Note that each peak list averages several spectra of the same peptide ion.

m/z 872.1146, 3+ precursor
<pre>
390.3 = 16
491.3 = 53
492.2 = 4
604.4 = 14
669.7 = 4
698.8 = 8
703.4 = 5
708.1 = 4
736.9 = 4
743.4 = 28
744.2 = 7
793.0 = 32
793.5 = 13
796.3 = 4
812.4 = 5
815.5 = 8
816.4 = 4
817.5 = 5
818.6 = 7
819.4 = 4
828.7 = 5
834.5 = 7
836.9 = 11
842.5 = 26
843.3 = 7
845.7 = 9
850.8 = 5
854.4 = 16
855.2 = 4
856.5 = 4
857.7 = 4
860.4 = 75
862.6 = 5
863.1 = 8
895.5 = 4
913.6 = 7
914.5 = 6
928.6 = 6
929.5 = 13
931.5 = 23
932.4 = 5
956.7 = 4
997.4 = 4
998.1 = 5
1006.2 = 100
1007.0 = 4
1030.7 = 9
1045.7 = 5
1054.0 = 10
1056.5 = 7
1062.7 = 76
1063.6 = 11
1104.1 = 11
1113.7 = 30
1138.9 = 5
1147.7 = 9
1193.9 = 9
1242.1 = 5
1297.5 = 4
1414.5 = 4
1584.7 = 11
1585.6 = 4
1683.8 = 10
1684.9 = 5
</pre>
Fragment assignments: b(20)++ at 1006.2; b(21)++ at 1062.7; y(4)+ at 491.3; b(15)++ at 793.0; b(14)++ at 743.4; b(16)++ at 842.5; y(9)+ at 931.5; y(3)+ at 390.3; y(5)+ at 604.4; b(8)+ at 929.5; b(15)+ at 1584.7; b(22)-H2O++ at 1104.1; b(16)+ at 1683.8; b(21)-H2O++ or b(21)-NH3++ at 1054.0; b(23)-H2O++ at 1147.7; y(23)-H2O++ at 1193.9; y(10)+ or y(20)++ at 1030.7; b(13)-H2O++ at 698.8; b(7)+ at 815.5; y(9)-H2O+ at 913.6; b(16)+ isotope at 1684.9; y(6)+ at 703.4; y(9)+ isotope at 932.4; y(7)+ at 817.5; b(19)++ at 956.7; b(7)+ isotope at 816.4; b(13)++ at 708.1; b(15)+ isotope at 1585.6; y(8)-H2O+ at 856.5; y(4)+ isotope at 492.2
Assignment: IPPSC(+57.02)FLNPSETAAVVGGNVLTSQR
Est. probability: 99%
Formula: C113H184N32O37S
Cleavages seen: 11 of 24
From protein: Uncharacterized protein C11D3.14c (SPAC11D3.14c, Q10093)
Order not fixed by the main ion series: I1-L7, P9-A13, S23-R25

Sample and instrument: The sample analysed here came from Schizosaccharomyces pombe. Fragmentation technique: CID. Fragments were measured at unit resolution, so match them within 0.5 m/z.